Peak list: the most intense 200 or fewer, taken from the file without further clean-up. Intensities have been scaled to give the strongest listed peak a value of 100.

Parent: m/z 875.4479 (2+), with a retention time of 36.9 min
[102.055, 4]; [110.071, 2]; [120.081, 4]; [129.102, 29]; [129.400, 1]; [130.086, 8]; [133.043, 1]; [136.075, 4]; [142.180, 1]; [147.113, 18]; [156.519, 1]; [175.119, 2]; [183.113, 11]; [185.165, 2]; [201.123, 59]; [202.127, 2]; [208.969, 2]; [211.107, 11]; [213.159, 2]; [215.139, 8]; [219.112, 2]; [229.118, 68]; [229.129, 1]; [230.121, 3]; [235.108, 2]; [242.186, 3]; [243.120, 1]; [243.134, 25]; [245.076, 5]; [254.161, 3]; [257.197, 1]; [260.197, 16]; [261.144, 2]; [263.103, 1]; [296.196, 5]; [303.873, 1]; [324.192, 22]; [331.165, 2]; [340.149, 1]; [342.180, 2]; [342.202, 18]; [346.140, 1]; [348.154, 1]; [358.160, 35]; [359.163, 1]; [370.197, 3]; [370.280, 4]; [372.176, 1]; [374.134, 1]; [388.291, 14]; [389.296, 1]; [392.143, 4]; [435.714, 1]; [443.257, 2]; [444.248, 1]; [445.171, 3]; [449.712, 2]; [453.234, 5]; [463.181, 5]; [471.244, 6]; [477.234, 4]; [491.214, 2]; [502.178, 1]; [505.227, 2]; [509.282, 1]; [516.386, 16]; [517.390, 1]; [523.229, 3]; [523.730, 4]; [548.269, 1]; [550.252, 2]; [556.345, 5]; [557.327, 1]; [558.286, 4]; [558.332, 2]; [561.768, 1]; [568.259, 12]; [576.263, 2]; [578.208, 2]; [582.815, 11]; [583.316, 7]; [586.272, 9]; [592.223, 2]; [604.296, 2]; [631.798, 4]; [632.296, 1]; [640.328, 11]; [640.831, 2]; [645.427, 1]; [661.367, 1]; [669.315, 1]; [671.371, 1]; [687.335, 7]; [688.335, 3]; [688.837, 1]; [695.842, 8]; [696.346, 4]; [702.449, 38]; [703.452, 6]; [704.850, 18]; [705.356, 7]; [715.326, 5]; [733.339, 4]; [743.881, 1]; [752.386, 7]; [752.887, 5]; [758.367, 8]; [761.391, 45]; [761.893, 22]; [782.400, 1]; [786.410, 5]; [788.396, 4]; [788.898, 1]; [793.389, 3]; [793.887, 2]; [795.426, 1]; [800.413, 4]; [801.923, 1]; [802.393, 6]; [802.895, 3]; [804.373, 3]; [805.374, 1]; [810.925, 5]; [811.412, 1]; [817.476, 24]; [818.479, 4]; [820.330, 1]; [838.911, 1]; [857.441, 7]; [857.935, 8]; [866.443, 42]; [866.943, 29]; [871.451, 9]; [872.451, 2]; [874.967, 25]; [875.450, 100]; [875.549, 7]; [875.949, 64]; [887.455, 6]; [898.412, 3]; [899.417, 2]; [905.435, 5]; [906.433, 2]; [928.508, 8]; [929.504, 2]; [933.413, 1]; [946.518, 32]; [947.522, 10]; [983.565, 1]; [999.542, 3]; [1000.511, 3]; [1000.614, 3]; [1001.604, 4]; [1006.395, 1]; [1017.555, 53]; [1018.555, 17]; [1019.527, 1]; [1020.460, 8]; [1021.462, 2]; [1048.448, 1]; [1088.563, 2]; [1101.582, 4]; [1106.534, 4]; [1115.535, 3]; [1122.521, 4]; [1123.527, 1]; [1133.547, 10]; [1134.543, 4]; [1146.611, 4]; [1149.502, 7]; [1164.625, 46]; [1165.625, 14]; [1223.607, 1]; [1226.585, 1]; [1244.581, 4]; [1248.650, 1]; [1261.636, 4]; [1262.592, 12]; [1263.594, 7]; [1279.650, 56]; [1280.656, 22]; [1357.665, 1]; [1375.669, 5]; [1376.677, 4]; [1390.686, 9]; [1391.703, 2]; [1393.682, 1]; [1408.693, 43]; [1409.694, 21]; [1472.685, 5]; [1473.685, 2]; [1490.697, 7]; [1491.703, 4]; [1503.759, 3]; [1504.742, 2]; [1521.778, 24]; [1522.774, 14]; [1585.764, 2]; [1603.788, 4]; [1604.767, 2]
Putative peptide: EVLEDFAEDGEKKIK, probability 99%
Calculated mass: 1748.8832 Da | Matched intensity: 81% | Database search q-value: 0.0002 | Protein: Dynamin-like GTPase OPA1, mitochondrial (OPA1, O60313) | Neutral mass: 1748.881 Da
Marked peaks: a1 at 102.055; F immonium at 120.081; y1-H2O at 129.102; y1-NH3 at 130.086; y1 at 147.113; VL-CO internal at 185.165; a2 at 201.123; a2 M+1 at 202.127; b2-H2O at 211.107; VL internal at 213.159; LE-CO internal at 215.139; FA internal at 219.112; b2 at 229.118; b2 M+1 at 230.121; DF-CO internal at 235.108; y2-H2O at 242.186; LE internal at 243.134; ED internal at 245.076; KK internal at 257.197; y2 at 260.197; DF internal at 263.103; b3-H2O at 324.192; LED-H2O internal at 340.149; b3 at 342.202; FAE internal at 348.154; LED internal at 358.160; LED internal M+1 at 359.163; y3-H2O at 370.280; EDF-H2O internal at 374.134; y3 at 388.291; y3 M+1 at 389.296; EDF internal at 392.143; GEKK internal at 443.257; b4-H2O at 453.234; EDFA internal at 463.181; b4 at 471.244; LEDF internal at 505.227; y9 2+ at 509.282; y4 at 516.386; y4 M+1 at 517.390; b5-H2O at 568.259; y10 2+ at 582.815; y10 2+ M+1 at 583.316; b5 at 586.272; y11 2+ at 640.328; y11 2+ M+1 at 640.831; y5 at 645.427; y12-H2O 2+ at 695.842; y12-H2O 2+ M+1 at 696.346; y6 at 702.449; y6 M+1 at 703.452; y12 2+ at 704.850; y12 2+ M+1 at 705.356; b6-H2O at 715.326; b6 at 733.339; y13-H2O 2+ at 752.386; y13-H2O 2+ M+1 at 752.887; y13 2+ at 761.391; y13 2+ M+1 at 761.893; b14-H2O 2+ at 793.389; b14-H2O 2+ M+1 at 793.887; y14-H2O 2+ at 801.923; b14 2+ at 802.393; b14 2+ M+1 at 802.895; b7 at 804.373; b7 M+1 at 805.374; y14 2+ at 810.925; y7 at 817.476; y7 M+1 at 818.479; prec-H2O 2+ at 866.443; prec-H2O 2+ M+1 at 866.943; prec 2+ at 875.450; prec 2+ M+1 at 875.949; y8-H2O at 928.508; y8-H2O M+1 at 929.504; b8 at 933.413; y8 at 946.518; y8 M+1 at 947.522; y9-H2O at 999.542; y9 at 1017.555; y9 M+1 at 1018.555; b9 at 1048.448; y10-H2O at 1146.611; y10 at 1164.625; y10 M+1 at 1165.625; y11-H2O at 1261.636; y11 at 1279.650; y11 M+1 at 1280.656; y12-H2O at 1390.686; y12 at 1408.693; y12 M+1 at 1409.694; b13-H2O at 1472.685; b13-H2O M+1 at 1473.685; b13 at 1490.697; b13 M+1 at 1491.703; y13-H2O at 1503.759; y13-NH3 at 1504.742; y13 at 1521.778; y13 M+1 at 1522.774; b14-H2O at 1585.764; b14 at 1603.788

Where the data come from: The specimen is from Homo sapiens. Experimental condition: material: right atrium biopsy; clinical group: mitral valve regurgitation; fraction: 1. Protease used: trypsin. Note that the data were acquired on Q Exactive with HCD fragmentation.